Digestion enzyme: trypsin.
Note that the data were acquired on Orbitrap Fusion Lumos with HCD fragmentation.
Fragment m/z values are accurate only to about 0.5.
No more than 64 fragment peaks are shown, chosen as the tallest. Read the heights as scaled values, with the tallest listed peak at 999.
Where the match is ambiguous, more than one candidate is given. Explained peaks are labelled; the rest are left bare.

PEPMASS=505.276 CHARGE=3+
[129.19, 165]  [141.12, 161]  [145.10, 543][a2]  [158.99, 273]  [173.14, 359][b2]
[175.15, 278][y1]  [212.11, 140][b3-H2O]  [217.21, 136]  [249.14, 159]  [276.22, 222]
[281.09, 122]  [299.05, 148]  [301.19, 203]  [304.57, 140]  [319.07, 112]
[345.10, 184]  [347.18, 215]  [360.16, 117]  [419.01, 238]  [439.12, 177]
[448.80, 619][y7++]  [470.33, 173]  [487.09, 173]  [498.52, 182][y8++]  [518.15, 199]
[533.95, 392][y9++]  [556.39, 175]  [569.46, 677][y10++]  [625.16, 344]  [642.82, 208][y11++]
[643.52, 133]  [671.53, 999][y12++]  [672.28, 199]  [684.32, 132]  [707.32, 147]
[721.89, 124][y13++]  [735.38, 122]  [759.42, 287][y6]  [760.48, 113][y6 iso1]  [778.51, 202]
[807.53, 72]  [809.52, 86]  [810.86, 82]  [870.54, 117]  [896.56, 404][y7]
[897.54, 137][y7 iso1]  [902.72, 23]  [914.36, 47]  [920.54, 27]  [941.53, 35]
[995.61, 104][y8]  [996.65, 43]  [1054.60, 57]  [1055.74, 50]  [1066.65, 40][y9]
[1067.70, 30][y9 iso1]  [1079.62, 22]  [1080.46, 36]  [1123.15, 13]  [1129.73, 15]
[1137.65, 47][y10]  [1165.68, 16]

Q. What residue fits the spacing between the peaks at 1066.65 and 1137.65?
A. Observed difference: 71.00. Matching residue: alanine (A). Residue mass: 71.04.

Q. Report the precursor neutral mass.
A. By the relation M = (m/z − 1.00728) × 3, M is 1512.806 Da.

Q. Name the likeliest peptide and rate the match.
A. ATGFAAVHQLLTER
ID confidence: 99%
Could also be: none

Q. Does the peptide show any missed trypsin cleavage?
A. Zero missed sites.

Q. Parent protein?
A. Bridge-like lipid transfer protein family member 1 (Bltp1, A2AAE1), residues 3757 to 3770.